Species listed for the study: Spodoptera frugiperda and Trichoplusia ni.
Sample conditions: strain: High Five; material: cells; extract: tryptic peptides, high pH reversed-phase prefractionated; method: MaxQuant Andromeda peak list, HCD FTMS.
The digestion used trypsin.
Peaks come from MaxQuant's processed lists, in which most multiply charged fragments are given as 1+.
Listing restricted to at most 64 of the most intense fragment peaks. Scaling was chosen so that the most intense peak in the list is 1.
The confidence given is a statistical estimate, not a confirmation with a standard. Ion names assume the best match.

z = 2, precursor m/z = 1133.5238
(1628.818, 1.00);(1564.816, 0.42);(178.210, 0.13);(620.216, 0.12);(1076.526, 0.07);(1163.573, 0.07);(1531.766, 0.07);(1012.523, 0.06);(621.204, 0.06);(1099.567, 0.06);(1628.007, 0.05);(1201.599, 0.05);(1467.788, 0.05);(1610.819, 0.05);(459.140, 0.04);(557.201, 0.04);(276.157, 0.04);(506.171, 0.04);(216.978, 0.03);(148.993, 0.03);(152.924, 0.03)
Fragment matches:
  276.157 y2
  1076.526 y9
  1163.573 y10
  1531.766 y14
  1628.818 y15
  1099.567 y10-CH4SO
  1564.816 y15-CH4SO
  1610.819 y15-H2O
  620.216 b6-H2O
  621.204 b6-NH3
Sequence: QMSM[Oxidation]GSPPGLTSPLNM[Oxidation]SIEEK
Match confidence: toss-up
Also possible: QM[Oxidation]SMGSPPGLTSPLNM[Oxidation]SIEEK (toss-up)